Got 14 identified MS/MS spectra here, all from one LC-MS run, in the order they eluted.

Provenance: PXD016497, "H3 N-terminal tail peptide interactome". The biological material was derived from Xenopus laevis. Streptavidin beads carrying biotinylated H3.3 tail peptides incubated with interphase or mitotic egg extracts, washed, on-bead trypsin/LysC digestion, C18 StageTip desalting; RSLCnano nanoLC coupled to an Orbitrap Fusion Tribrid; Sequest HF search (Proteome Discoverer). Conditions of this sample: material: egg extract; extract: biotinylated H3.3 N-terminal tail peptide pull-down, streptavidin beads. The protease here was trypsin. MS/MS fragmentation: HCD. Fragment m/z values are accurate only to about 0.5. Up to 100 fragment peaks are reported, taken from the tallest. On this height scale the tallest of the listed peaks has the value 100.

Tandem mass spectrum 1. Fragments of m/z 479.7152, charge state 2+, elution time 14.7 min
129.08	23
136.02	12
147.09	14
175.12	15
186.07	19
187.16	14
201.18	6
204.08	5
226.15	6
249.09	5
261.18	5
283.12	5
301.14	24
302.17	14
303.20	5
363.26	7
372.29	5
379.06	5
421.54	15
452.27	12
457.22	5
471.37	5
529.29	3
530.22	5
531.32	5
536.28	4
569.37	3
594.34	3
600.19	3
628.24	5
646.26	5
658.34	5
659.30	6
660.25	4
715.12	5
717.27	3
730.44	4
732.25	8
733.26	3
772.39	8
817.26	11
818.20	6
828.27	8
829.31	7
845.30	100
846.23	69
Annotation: 175.12 [y1 +R], 529.29 [y4 +QEP], 658.34 [y5 +E], 772.39 [y6 +N], 301.14 [b3 +EGN], 283.12 [b3-H2O], 530.22 [a5], 659.30 [a6]
Candidates:
1. EGNEQEPR, probability 90%
Monoisotopic mass: 957.4152 Da
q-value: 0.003
Precursor neutral mass: 957.416 Da
Residues whose order the peaks leave open: E1-G2, Q5-P7

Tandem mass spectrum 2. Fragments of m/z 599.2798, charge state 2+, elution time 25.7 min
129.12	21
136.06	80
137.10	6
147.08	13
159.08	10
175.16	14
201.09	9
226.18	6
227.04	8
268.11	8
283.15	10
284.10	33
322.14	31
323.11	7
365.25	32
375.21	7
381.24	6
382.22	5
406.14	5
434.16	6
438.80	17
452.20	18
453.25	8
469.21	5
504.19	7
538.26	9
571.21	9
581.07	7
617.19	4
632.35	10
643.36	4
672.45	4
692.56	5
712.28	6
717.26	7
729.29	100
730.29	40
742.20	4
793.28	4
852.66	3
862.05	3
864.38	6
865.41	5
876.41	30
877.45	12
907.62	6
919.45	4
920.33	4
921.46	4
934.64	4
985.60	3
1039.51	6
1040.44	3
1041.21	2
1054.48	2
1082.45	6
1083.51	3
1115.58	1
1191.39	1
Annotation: 175.16 [y1 +R], 375.21 [y3 +AE], 504.19 [y4 +E], 632.35 [y5 +Q], 729.29 [y6 +P], 365.25 [y6^2+], 876.41 [y7 +F], 438.80 [y7^2+], 1039.51 [y8 +Y], 159.08 [b2 +TG], 322.14 [b3 +Y], 469.21 [b4 +F], 712.28 [y6-NH3], 452.20 [b4-NH3], 538.26 [a5], 136.06 [imm Y], 730.29 [y6 iso1], 877.45 [y7 iso1], 1040.44 [y8 iso1]
Candidates:
1. TGYFPQEAER, probability 99%
Monoisotopic mass: 1196.5462 Da
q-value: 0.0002
Precursor neutral mass: 1196.545 Da
Residues whose order the peaks leave open: T1-G2, A8-E9

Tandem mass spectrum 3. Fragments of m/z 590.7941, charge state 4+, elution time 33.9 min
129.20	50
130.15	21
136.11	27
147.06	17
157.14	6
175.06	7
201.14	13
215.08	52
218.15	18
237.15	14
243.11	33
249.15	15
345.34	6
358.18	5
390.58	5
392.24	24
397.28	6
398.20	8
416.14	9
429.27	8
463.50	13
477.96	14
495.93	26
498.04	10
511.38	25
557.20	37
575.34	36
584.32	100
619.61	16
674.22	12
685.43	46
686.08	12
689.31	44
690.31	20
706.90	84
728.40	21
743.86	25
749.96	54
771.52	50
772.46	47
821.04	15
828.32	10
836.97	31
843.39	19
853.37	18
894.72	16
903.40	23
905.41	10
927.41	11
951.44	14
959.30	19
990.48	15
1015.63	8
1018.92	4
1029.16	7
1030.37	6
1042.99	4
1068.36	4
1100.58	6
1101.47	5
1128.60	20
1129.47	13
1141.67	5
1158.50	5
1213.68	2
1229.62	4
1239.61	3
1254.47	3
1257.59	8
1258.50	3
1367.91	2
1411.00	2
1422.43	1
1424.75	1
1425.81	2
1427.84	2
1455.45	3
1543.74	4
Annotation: 147.06 [y1 +K], 218.15 [y2 +A], 575.34 [y5 +PM[+15.9949]I], 853.37 [y7 +YD], 990.48 [y8 +H], 495.93 [y8^2+], 706.90 [y19^3+], 749.96 [y20^3+ +E], 243.11 [b2 +IE], 686.08 [b13^2+], 1015.63 [b18^2+], 129.20 [y1-H2O], 557.20 [y5-H2O], 1158.50 [y10-H2O], 1257.59 [y11-H2O], 215.08 [a2], 201.14 [y2-NH3 or b4^2+], 136.11 [imm Y], 1258.50 [y11-H2O iso1]
Candidates:
1. IETGVRQGDEVSVHYDPM[+15.9949]IAK, probability 99%
Monoisotopic mass: 2359.1478 Da
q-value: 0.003
Precursor neutral mass: 2359.147 Da
Residues whose order the peaks leave open: T3-V13, Y15-D16, P17-M18

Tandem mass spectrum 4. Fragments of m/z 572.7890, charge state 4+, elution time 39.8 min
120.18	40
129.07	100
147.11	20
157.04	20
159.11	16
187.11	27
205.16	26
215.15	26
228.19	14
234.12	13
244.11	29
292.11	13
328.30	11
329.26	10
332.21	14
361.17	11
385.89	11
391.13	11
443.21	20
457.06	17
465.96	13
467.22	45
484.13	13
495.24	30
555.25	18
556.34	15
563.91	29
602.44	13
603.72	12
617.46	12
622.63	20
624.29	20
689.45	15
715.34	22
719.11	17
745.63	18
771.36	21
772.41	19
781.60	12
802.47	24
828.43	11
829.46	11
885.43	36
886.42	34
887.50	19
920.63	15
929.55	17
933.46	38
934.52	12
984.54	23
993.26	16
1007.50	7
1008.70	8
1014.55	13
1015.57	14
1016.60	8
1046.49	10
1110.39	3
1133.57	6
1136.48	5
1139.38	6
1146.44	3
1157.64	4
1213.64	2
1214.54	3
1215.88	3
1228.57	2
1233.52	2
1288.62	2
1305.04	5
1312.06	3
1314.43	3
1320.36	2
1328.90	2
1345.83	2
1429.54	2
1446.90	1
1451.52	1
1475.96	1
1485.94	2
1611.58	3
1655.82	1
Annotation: 147.11 [y1 +K], 332.21 [y3 +KG], 495.24 [y4 +Y], 624.29 [y5 +E], 771.36 [y6 +F], 885.43 [y7 +N], 984.54 [y8 +V], 993.26 [y17^2+], 205.16 [b2 +FG], 1146.44 [b10], 1233.52 [b11 +S], 617.46 [b11^2+], 129.07 [y1-H2O], 187.11 [b2-H2O or y2-NH3], 443.21 [y7^2+ or b8-H2O^2+], 120.18 [imm F]
Candidates:
1. FGVQTDRVDQSAVNFEYKGK, probability 99%
Monoisotopic mass: 2287.1233 Da
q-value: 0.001
Precursor neutral mass: 2287.127 Da
Residues whose order the peaks leave open: F1-G2, Q4-Q10, K18-G19

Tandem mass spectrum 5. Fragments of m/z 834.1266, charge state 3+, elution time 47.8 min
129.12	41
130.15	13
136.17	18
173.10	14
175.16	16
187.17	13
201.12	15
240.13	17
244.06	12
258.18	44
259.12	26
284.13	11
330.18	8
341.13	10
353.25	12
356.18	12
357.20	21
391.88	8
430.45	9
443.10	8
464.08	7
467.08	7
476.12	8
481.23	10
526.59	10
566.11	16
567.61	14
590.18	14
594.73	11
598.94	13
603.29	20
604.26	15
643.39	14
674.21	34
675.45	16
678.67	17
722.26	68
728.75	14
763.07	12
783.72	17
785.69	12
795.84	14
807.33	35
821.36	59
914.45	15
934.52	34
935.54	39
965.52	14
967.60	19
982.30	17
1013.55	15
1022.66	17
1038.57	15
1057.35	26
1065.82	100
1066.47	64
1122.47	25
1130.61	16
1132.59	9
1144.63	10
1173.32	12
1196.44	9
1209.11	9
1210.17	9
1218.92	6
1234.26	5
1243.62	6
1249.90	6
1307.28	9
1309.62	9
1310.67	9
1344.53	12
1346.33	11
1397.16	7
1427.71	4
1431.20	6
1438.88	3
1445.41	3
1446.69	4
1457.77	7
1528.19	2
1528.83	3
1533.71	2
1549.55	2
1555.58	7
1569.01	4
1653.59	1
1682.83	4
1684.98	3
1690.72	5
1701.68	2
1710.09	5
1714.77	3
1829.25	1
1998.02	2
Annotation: 175.16 [y1 +R], 603.29 [y6], 674.21 [y7 +A], 821.36 [y8 +F], 934.52 [y9 +I], 1130.61 [y11 +PV], 935.54 [y18^2+], 678.67 [y19^3+ +Y], 1065.82 [y20^2+ +P], 1122.47 [y21^2+ +I], 258.18 [b3 +GVT], 598.94 [b11^2+], 914.45 [b17^2+], 244.06 [y2-H2O], 240.13 [b3-H2O], 353.25 [b4-H2O], 129.12 [a2], 136.17 [imm Y]
Candidates:
1. GVTIPYRPKPSSSPVIFAGGQVSR, probability 90%
Monoisotopic mass: 2499.3598 Da
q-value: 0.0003
Precursor neutral mass: 2499.358 Da
Residues whose order the peaks leave open: G1-T3, R7-S11, P14-V15, G19-S23

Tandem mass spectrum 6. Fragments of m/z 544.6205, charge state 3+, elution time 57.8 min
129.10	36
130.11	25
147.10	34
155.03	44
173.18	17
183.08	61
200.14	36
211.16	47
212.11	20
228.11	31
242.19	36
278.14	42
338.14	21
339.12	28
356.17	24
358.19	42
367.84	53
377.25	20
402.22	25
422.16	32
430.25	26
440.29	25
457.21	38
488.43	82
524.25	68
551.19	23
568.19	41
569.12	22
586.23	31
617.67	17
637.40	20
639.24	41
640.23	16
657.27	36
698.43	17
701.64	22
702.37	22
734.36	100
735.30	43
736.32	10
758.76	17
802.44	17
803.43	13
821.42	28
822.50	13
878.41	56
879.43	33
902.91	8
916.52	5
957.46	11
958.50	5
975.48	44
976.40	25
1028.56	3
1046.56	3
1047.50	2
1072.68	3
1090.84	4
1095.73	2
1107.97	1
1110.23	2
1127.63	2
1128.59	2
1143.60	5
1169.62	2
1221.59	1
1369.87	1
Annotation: 147.10 [y1 +K], 278.14 [y2 +M], 377.25 [y3 +V], 524.25 [y4 +F], 637.40 [y5 +I], 734.36 [y6 +P], 367.84 [y6^2+], 821.42 [y7 +S], 878.41 [y8 +G], 975.48 [y9 +P], 488.43 [y9^2+], 1046.56 [y10 +A], 228.11 [b2 +QV], 356.17 [b3 +Q], 457.21 [b4 +T], 586.23 [b5 +E], 657.27 [b6 +A], 129.10 [y1-H2O], 402.22 [y7-H2O^2+], 957.46 [y9-H2O], 1028.56 [y10-H2O], 338.14 [b3-H2O], 339.12 [b3-NH3], 568.19 [b5-H2O], 200.14 [a2], 639.24 [y12^2+ or b6-H2O], 735.30 [y6 iso1], 822.50 [y7 iso1], 879.43 [y8 iso1], 976.40 [y9 iso1]
Candidates:
1. QVQTEAPGSPIFVMK, probability 99%
Monoisotopic mass: 1630.8389 Da
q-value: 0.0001
Precursor neutral mass: 1630.840 Da
Residues whose order the peaks leave open: Q1-V2

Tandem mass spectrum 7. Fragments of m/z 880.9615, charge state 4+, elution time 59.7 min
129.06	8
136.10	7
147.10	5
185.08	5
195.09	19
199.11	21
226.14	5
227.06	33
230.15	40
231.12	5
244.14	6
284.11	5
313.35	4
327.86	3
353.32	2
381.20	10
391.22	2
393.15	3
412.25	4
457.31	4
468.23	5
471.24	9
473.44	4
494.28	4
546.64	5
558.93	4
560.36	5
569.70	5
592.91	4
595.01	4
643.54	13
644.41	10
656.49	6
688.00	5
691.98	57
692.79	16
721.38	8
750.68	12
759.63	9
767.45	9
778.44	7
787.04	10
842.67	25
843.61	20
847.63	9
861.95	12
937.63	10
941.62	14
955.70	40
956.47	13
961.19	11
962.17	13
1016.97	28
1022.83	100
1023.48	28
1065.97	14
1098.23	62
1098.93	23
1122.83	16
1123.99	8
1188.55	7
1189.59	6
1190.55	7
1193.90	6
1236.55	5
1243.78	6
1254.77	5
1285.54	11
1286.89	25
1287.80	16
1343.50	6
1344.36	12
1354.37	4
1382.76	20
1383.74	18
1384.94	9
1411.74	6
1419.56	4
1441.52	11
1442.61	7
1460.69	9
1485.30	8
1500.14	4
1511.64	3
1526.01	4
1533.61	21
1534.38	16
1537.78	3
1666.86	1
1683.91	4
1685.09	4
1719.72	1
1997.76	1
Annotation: 147.10 [y1 +K], 471.24 [y4 +PQV], 353.32 [y6^2+ +FS], 1188.55 [y11], 595.01 [y11^2+], 1285.54 [y12 +P], 643.54 [y12^2+], 1382.76 [y13 +P], 691.98 [y13^2+], 592.91 [y16^3+ +QHQ], 1122.83 [y20^2+], 1286.89 [y23^2+ +SQL], 1343.50 [y24^2+ +L], 1441.52 [y26^2+ +PV], 961.19 [y26^3+], 1533.61 [y28^2+ +PS], 1022.83 [y28^3+], 1065.97 [y29^3+ +E], 1098.23 [y30^3+ +P], 230.15 [b2 +TQ], 1526.01 [b28^2+], 129.06 [y1-H2O], 1383.74 [y13 iso1]
Candidates:
1. TQPEPSPVLSQLSQRPQHQPPPGLESFSPQVK, probability 99%
Monoisotopic mass: 3519.8110 Da
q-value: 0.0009
Precursor neutral mass: 3519.817 Da
Residues whose order the peaks leave open: T1-Q2, P5-S6, P7-V8, S10-L12, S13-P16, Q17-Q19, P22-S26, F27-S28, P29-V31

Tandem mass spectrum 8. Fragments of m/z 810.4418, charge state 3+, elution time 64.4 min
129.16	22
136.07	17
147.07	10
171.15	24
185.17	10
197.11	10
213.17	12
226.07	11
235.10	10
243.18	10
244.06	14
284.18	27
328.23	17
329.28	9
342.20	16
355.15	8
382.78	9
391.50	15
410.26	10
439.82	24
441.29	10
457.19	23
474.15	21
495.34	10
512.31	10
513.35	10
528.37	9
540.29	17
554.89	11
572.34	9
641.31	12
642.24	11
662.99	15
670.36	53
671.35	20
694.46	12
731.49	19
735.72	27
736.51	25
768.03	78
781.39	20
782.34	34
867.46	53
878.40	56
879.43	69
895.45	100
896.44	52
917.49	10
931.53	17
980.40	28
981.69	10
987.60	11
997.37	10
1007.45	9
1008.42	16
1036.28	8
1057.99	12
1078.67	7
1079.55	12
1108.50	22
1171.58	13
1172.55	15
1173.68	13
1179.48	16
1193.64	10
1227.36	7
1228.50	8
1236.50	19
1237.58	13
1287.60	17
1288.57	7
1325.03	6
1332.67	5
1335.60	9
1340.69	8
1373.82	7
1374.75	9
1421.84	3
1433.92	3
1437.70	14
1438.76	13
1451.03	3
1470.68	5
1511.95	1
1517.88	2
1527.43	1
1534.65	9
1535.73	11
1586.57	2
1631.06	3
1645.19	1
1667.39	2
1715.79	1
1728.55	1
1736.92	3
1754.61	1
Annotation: 147.07 [y1 +K], 731.49 [y6], 931.53 [y8 +SI], 1078.67 [y9 +F], 1193.64 [y10 +D], 1340.69 [y11 +M[+15.9949]], 670.36 [y11^2+], 1437.70 [y12 +P], 1534.65 [y13 +P], 768.03 [y13^2+], 512.31 [y13^3+], 987.60 [y18^2+], 243.18 [b2 +IE], 782.34 [b8], 895.45 [b9 +L], 1236.50 [b12 +PPM[+15.9949]], 1517.88 [y13-NH3], 878.40 [b9-NH3], 867.46 [a9], 896.44 [b9 iso1], 1237.58 [b12 iso1], 1438.76 [y12 iso1], 1535.73 [y13 iso1]
Candidates:
1. IEGRPGATLPPM[+15.9949]DFSILETKLK, probability 98%
Monoisotopic mass: 2428.3036 Da
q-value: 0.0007
Precursor neutral mass: 2428.304 Da
Residues whose order the peaks leave open: I1-E2, G3-R4, P5-T8, S15-I16, L17-L21

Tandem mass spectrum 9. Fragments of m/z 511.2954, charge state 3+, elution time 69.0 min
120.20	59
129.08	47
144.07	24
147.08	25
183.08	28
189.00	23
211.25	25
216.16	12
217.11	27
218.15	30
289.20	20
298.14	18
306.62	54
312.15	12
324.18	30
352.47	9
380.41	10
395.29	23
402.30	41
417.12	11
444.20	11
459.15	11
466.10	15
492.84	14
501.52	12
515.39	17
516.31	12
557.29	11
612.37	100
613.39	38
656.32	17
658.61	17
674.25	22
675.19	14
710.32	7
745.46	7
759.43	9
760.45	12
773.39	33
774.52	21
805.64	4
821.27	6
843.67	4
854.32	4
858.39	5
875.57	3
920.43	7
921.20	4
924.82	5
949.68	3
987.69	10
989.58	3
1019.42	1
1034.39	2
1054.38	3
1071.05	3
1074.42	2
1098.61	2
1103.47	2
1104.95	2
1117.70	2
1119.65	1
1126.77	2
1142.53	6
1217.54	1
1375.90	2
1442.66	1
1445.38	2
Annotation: 147.08 [y1 +K], 218.15 [y2 +A], 289.20 [y3 +A], 402.30 [y4 +L], 515.39 [y5 +I], 612.37 [y6 +P], 306.62 [y6^2+], 759.43 [y7 +F], 380.41 [y7^2+], 987.69 [y9 +EV], 658.61 [y12^2+ +LSK], 217.11 [b2 +DT], 417.12 [b4 +LS], 674.25 [b6 +KE], 773.39 [b7 +V], 920.43 [b8 +F], 129.08 [y1-H2O], 312.15 [b3-H2O], 656.32 [b6-H2O], 189.00 [a2], 989.58 [a9], 557.29 [b10-NH3^2+ or b10-H2O^2+], 120.20 [imm F], 613.39 [y6 iso1], 774.52 [b7 iso1]
Candidates:
1. DTLSKEVFPILAAK, probability 99%
Monoisotopic mass: 1530.8657 Da
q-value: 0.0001
Precursor neutral mass: 1530.864 Da
Residues whose order the peaks leave open: D1-T2, L3-S4

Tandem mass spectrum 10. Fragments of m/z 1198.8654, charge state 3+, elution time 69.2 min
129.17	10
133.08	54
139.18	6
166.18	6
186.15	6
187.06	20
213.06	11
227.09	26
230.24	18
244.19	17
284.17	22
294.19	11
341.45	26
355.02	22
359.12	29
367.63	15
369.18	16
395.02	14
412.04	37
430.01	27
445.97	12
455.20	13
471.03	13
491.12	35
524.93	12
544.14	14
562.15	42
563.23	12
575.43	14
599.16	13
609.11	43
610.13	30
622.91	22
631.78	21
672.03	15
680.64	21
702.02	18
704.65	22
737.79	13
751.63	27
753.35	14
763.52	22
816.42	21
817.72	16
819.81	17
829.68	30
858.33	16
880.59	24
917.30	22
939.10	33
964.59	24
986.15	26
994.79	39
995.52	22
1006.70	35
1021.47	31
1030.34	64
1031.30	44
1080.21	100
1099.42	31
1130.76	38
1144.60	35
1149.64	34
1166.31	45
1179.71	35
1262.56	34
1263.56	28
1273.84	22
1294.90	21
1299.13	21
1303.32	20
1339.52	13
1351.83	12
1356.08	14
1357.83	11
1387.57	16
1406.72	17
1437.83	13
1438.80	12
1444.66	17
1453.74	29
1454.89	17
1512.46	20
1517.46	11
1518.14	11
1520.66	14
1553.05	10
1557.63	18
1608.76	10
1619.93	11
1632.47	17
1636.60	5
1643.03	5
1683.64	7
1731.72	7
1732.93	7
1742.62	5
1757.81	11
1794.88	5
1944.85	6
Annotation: 133.08 [y1 +N], 491.12 [y5], 562.15 [y6 +A], 244.19 [b2 +KD], 359.12 [b3 +D], 609.11 [b5 +LH], 1262.56 [b11], 631.78 [b11^2+], 880.59 [b16^2+], 994.79 [b18^2+ +DL], 1030.34 [b19^2+ +A], 1179.71 [b22^2+ +VEA], 1294.90 [b24^2+ +TE], 1517.46 [b28^2+], 544.14 [y6-H2O], 227.09 [b2-NH3], 455.20 [b4-NH3], 1742.62 [b16-NH3], 1021.47 [b19-H2O^2+ or b19-NH3^2+], 1553.05 [b29^2+ or y30-H2O^2+], 563.23 [y6 iso1], 1263.56 [b11 iso1]
Candidates:
1. KDDLHPGQLEEPAAEEDLAVEATESTEQAGDGEN, probability 99%
Monoisotopic mass: 3593.5765 Da
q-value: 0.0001
Precursor neutral mass: 3593.574 Da
Residues whose order the peaks leave open: K1-D2, L4-H5, P6-E11, P12-E16, D17-L18, V20-A22, T23-E24, S25-Q28, G30-E33

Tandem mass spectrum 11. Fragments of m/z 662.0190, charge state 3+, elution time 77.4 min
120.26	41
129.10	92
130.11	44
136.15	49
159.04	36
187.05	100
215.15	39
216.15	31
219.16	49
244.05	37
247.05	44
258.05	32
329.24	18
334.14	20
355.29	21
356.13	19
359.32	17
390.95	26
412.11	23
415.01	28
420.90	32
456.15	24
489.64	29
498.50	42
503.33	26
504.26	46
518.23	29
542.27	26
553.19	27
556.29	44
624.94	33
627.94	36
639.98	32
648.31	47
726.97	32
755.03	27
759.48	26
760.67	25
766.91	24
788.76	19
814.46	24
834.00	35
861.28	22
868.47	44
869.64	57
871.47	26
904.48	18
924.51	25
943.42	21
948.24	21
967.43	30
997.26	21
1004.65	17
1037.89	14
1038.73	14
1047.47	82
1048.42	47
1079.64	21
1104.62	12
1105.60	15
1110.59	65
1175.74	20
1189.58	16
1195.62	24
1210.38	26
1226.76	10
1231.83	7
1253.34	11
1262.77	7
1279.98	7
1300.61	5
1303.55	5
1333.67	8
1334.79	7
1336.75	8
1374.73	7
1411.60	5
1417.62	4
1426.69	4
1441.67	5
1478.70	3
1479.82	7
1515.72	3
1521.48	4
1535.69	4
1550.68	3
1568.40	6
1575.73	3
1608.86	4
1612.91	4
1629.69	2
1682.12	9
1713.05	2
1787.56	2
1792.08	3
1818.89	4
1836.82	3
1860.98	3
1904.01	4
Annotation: 334.14 [y5^2+], 390.95 [y6^2+ +L], 1047.47 [y9 +PGL], 1175.74 [y10 +K], 1262.77 [y11 +S], 1333.67 [y12 +A], 834.00 [y15^2+ +FDA], 556.29 [y15^3+], 869.64 [y16^2+ +A], 943.42 [y17^2+ +F], 247.05 [b2 +VF], 518.23 [b10^2+], 129.10 [y1-H2O], 1300.61 [b13-NH3], 219.16 [a2], 120.26 [imm F], 136.15 [imm Y], 1048.42 [y9 iso1], 1334.79 [y12 iso1]
Candidates:
1. VFAFDAASKPGLLDYELK, probability 98%
Monoisotopic mass: 1983.0353 Da
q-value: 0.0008
Precursor neutral mass: 1983.035 Da
Residues whose order the peaks leave open: F4-A6, G11-L12, D14-K18

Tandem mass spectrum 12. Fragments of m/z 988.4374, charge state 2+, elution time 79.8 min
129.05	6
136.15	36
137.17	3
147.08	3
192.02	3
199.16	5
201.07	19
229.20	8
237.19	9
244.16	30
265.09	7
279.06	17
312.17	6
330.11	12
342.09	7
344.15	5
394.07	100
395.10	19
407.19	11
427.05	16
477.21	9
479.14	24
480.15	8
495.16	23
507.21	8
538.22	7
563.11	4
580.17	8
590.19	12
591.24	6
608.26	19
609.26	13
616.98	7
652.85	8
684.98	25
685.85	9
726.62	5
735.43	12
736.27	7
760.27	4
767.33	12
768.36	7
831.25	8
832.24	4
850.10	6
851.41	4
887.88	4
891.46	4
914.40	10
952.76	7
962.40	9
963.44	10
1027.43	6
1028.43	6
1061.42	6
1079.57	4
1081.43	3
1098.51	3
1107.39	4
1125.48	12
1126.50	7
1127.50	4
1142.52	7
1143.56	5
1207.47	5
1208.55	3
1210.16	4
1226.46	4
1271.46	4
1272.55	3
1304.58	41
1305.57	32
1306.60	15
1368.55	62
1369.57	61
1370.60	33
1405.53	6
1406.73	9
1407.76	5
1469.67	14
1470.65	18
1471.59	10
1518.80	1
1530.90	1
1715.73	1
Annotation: 147.08 [y1 +K], 244.16 [y2 +P], 407.19 [y3 +Y], 538.22 [y4 +M], 609.26 [y5 +A], 767.33 [y7 +SA], 914.40 [y8 +M[+15.9949]], 1027.43 [y9 +I], 1142.52 [y10 +D], 1271.46 [y11 +E], 1368.55 [y12 +P], 684.98 [y12^2+], 1469.67 [y13 +T], 735.43 [y13^2+], 279.06 [b2 +YD], 394.07 [b3 +D], 507.21 [b4 +I], 608.26 [b5 +T], 129.05 [y1-H2O], 1125.48 [y10-NH3], 590.19 [b5-H2O], 1715.73 [b15-NH3], 479.14 [a4], 580.17 [a5], 395.10 [b3 iso1], 768.36 [y7 iso1], 1126.50 [y10-NH3 iso1], 1143.56 [y10 iso1], 1272.55 [y11 iso1], 1369.57 [y12 iso1]
Candidates:
1. YDDITPEDIM[+15.9949]SAAMYPK, probability 99%
Monoisotopic mass: 1974.8591 Da
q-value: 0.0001
Precursor neutral mass: 1974.860 Da
Residues whose order the peaks leave open: Y1-D2, S11-A12

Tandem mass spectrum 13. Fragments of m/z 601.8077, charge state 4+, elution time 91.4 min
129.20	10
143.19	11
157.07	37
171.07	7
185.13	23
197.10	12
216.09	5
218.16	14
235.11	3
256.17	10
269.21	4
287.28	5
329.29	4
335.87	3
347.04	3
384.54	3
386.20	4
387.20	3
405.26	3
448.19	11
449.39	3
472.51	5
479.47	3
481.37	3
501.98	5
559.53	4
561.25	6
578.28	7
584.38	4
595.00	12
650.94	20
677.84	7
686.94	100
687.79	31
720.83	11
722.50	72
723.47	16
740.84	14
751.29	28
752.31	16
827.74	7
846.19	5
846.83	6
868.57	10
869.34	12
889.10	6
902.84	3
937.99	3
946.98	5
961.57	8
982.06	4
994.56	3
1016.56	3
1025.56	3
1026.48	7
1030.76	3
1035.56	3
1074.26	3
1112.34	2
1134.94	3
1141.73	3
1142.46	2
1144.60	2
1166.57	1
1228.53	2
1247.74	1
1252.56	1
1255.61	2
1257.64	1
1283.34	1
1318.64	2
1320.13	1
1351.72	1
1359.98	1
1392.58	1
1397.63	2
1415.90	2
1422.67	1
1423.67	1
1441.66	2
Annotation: 1016.56 [y8], 1144.60 [y10 +AG], 722.50 [y12^2+ +LW], 143.19 [b2^2+ +QR], 961.57 [b8], 481.37 [b8^2+], 946.98 [b16^2+], 157.07 [y1-H2O], 937.99 [b16-H2O^2+]
Candidates:
1. QRLFTDVTLWAGNRSFPCHR, probability 85%
Monoisotopic mass: 2403.2019 Da
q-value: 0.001
Precursor neutral mass: 2403.202 Da
Residues whose order the peaks leave open: Q1-R2, L3-T8, L9-W10, A11-G12, N13-F16, P17-R20

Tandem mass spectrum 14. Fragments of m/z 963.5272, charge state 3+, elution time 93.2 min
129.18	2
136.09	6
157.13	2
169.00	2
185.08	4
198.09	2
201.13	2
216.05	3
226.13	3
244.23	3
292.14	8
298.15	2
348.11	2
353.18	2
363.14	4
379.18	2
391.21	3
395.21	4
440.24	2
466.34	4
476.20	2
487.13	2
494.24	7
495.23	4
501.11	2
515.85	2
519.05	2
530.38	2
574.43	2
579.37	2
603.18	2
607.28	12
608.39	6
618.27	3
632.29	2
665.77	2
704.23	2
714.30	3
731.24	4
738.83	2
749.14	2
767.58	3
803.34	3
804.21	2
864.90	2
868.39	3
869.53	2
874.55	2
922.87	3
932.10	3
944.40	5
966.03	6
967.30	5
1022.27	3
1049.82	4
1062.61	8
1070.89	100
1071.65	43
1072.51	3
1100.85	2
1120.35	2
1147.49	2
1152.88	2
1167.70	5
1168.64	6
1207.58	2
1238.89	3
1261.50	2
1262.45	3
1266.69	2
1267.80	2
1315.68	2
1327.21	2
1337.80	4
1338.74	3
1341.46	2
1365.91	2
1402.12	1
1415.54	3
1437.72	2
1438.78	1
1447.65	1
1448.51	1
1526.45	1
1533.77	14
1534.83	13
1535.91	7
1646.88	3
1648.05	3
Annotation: 868.39 [y8], 967.30 [y9 +V], 1167.70 [y11 +SL], 1266.69 [y12 +V], 1533.77 [y15 +PVA], 1646.88 [y16 +L], 1022.27 [y20^2+], 1070.89 [y21^2+ +P], 1120.35 [y22^2+ +V], 185.08 [b2 +IA], 476.20 [b4 +YQ], 1062.61 [y10-H2O], 632.29 [b6-H2O], 731.24 [b7-H2O], 136.09 [imm Y], 1534.83 [y15 iso1], 1648.05 [y16 iso1]
Candidates:
1. IAYQSSVPPAEVLPVAVSLVTNGHNGIR, probability 99%
Monoisotopic mass: 2887.5556 Da
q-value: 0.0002
Precursor neutral mass: 2887.560 Da
Residues whose order the peaks leave open: I1-A2, Y3-Q4, P9-V12, P14-A16, S18-L19, T21-R28